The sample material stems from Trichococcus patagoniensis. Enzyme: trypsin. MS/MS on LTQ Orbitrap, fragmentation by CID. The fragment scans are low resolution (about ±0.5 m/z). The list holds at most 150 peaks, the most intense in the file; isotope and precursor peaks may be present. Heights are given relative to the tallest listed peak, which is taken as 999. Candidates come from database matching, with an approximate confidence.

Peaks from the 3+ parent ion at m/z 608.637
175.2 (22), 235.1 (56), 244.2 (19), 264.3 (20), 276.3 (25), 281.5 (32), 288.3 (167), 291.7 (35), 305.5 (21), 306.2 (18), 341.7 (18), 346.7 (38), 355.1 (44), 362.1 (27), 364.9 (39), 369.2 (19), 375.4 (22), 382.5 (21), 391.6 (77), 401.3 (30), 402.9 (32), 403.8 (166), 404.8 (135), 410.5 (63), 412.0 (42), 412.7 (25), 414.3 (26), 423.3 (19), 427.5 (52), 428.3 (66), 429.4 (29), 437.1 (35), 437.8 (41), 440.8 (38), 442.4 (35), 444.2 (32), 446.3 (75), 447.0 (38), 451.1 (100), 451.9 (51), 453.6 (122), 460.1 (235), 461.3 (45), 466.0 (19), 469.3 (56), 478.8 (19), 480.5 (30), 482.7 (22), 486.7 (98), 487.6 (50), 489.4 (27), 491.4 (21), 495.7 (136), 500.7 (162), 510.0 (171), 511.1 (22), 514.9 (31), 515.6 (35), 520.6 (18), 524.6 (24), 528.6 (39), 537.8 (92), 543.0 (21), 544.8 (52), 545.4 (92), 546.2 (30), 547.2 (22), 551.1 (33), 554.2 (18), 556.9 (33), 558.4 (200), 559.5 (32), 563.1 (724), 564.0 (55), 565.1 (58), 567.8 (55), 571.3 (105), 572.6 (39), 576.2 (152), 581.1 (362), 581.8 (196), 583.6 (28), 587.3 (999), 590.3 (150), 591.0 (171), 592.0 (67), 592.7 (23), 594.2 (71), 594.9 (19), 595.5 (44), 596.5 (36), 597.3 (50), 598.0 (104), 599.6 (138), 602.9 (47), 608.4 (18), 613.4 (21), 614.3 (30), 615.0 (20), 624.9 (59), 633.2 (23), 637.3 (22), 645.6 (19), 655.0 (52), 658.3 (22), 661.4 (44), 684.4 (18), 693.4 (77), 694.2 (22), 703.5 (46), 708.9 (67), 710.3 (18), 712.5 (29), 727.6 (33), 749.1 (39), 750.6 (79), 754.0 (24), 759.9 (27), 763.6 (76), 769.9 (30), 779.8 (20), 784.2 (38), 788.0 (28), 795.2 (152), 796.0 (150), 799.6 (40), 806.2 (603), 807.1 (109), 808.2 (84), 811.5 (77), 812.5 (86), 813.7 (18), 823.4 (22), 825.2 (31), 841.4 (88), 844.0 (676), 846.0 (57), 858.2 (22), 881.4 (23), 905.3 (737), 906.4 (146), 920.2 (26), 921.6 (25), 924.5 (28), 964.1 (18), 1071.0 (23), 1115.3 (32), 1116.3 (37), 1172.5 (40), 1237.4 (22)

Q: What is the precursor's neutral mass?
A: 1822.889 Da, i.e. (m/z − 1.00728) × 3.

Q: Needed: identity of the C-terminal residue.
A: Arginine, i.e. R.

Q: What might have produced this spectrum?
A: HPAKM(ox)QPIVGSM(ox)NPER [0.99]

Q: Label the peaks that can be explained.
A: y8 = 905.3, y15^3+ or b5-H2O = 563.1, y15^2+ = 844.0, y7 or b7 = 806.2, b5 = 581.1, b8^2+ = 460.1, y10^2+ = 558.4, y9^2+ or b9^2+ = 510.0, b7^2+ or y7^2+ = 403.8, b9-H2O^2+ or y9-H2O^2+ = 500.7, y14^2+ = 795.2, y8 isotope = 906.4, y8^2+ = 453.6, b8-H2O^2+ = 451.1, b2 = 235.1

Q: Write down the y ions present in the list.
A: y8, y10, y14 and y15.

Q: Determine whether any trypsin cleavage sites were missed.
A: 1, namely after K4.

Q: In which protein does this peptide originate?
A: Putative oxidoreductase (C8U37_11191, A0A2T5IJK2), residues 263 to 278.

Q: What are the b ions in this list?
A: b2, b5 and b8.